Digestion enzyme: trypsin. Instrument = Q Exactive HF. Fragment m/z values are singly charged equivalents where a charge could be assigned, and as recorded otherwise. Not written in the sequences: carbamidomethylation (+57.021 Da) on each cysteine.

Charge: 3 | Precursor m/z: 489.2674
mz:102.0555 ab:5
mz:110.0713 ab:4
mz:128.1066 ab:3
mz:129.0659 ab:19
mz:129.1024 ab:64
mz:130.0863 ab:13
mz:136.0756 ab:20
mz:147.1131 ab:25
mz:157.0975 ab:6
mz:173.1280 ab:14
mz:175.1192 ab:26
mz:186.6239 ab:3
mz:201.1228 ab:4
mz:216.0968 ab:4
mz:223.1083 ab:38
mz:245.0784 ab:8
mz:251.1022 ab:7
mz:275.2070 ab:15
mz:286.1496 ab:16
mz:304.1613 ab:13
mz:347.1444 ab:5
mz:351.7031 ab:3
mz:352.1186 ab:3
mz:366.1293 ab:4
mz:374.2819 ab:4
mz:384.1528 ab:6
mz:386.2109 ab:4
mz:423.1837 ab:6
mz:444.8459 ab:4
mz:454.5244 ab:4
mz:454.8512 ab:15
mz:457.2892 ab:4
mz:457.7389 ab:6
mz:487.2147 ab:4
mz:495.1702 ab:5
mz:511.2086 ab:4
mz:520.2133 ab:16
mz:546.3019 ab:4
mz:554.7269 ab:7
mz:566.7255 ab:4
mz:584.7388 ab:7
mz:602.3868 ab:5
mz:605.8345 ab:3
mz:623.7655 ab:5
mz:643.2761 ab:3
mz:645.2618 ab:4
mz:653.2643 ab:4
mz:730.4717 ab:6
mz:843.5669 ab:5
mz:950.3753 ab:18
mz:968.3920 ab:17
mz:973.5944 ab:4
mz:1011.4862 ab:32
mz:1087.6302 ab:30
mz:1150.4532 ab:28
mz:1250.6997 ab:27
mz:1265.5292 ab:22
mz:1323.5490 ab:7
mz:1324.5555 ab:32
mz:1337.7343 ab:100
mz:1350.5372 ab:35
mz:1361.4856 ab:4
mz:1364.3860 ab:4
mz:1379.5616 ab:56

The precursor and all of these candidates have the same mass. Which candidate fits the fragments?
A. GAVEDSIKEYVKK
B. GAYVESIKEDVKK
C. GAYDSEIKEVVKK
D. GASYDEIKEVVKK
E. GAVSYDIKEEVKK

Best fit: D
How many b and y ions does each candidate match? 5 for A, 5 for B, 8 for C, 11 for D and 5 for E.

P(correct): 99%
Matched peaks:
ion	m/z
y1	147.11
y2	275.21
y3	374.28
y5	602.39
y6	730.47
y7	843.57
y9	1087.63
y10	1250.70
y11	1337.73
b2	129.07
b3	216.10
y1-H2O	129.10
y1-NH3	130.09
internal-SYD	366.13
internal-SYDE	495.17
imm E	102.06
imm Y	136.08